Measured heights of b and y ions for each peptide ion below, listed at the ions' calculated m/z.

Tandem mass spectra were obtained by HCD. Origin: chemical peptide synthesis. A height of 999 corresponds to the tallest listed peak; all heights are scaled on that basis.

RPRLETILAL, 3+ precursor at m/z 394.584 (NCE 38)
132.102   999 y1
377.222   953 b6++
326.698   616 b5++
433.764   580 b7++
490.306   296 b8++
866.521   225 b7
203.139   183 y2
753.437   100 b6

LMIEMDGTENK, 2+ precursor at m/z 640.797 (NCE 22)
1036.462   999 y9
245.132   708 b2
923.378   582 y8
794.335   369 y7
518.734   331 y9++
663.294   191 y6
358.216   165 b3
487.258   131 b4
548.267   106 y5
584.255   91 y10++
1167.502   89 y10
261.156   49 y2
618.299   46 b5
733.326   42 b6
390.198   27 y3
1020.438   25 b9
147.113   22 y1
491.246   20 y4
891.395   15 b8
1134.481   12 b10
790.347   10 b7

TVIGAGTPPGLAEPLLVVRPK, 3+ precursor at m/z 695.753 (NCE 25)
743.461   999 y14++
886.525   487 y18++
201.123   399 b2
943.067   263 y19++
822.496   251 y16++
858.014   131 y17++
793.985   110 y15++
314.207   76 b3
461.316   62 y8++
921.624   50 y8
600.335   47 b7
598.404   39 y5
442.266   37 b5
371.229   35 b4
964.546   24 b11
147.113   15 y1
244.166   12 y2
400.267   12 y3

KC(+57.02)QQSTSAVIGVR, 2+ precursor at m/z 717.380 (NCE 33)
889.510   999 y9
1145.627   883 y11
1017.569   779 y10
1305.658   773 y12
802.478   425 y8
289.133   392 b2
331.209   379 y3
701.430   357 y7
175.119   290 y1
444.293   279 y4
653.333   213 y12++
614.398   176 y6
543.361   152 y5
990.467   105 b9
417.191   92 b3
1103.551   74 b10
545.250   64 b4
891.399   62 b8
274.187   50 y2
632.282   45 b5
733.330   40 b6
1259.641   36 b12
1160.573   35 b11

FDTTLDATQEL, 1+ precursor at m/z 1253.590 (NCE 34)
263.103   999 b2
364.150   595 b3
465.198   244 b4
693.309   226 b6
132.102   216 y1
764.346   170 b7
578.282   134 b5

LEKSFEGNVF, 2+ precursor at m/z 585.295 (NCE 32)
166.086   999 y1
905.436   967 b8
243.134   289 b2
265.155   253 y2
734.372   251 b6
791.393   222 b7
927.457   181 y8
453.222   160 b8++
1004.505   128 b9
458.261   93 b4
605.329   84 b5
371.229   76 b3
1056.500   62 y9
502.756   48 b9++
396.200   34 b7++

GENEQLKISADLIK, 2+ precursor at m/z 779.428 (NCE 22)
686.396   999 y12++
373.281   593 y3
1185.575   498 b11
759.461   470 y7
147.113   459 y1
887.556   456 y8
1411.743   437 b13
646.377   432 y6
912.479   371 b8
649.833   358 b12++
671.299   344 b6
1298.659   330 b12
1000.640   301 y9
564.853   222 y10++
593.291   202 b11++
260.197   192 y2
706.375   159 b13++
1128.699   113 y10
558.215   88 b5
559.345   80 y5
799.394   79 b7
430.157   78 b4
1070.548   72 b10
629.374   71 y11++
488.308   68 y4

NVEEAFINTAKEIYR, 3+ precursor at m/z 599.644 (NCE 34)
175.119   999 y1
792.407   646 y13++
994.532   575 y8
627.846   424 y10++
663.364   415 y11++
214.119   381 b2
554.311   363 y9++
727.886   312 y12++
880.489   296 y7
779.441   279 y6
1107.616   279 y9
708.404   228 y5
580.309   177 y4
497.769   161 y8++
451.266   139 y3
343.161   133 b3
338.182   110 y2
440.748   77 y7++

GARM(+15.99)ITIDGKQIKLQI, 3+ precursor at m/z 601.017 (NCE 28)
464.303   999 y8++
874.445   717 b8
132.102   566 y1
650.856   520 b12++
771.445   501 b14++
594.314   433 b11++
742.482   386 y6
646.334   329 b6
759.418   314 b7
714.903   284 b13++
614.424   239 y5
835.475   239 b15++
260.160   237 y2
323.671   213 b6++
545.286   207 b5
501.340   204 y4
931.467   175 b9
521.816   145 y9++
435.792   138 y7++
1042.625   138 y9
437.726   115 b8++
373.245   109 y3
1059.562   92 b10
927.599   88 y8
530.284   86 b10++
380.213   74 b7++
129.066   47 b2

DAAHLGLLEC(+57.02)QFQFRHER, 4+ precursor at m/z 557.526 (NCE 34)
654.307   999 y9++
718.828   747 y10++
678.357   620 b7
565.273   437 b6
574.291   390 y8++
510.262   323 y7++
175.119   178 y1
791.441   167 b8
395.167   137 b4
775.370   123 y11++
508.251   120 b5
436.728   82 y6++
441.220   78 y3
920.484   66 b9
860.423   62 y13++
187.071   39 b2
372.699   38 y5++
436.540   33 y9+++
916.965   33 y14++
304.162   21 y2
657.332   18 y15+++
396.224   16 b8++
339.682   14 b7++
299.164   12 y4++
681.011   12 y16+++
283.140   11 b6++
460.745   9 b9++
831.912   8 y12++
198.087   7 b4++
597.322   6 y4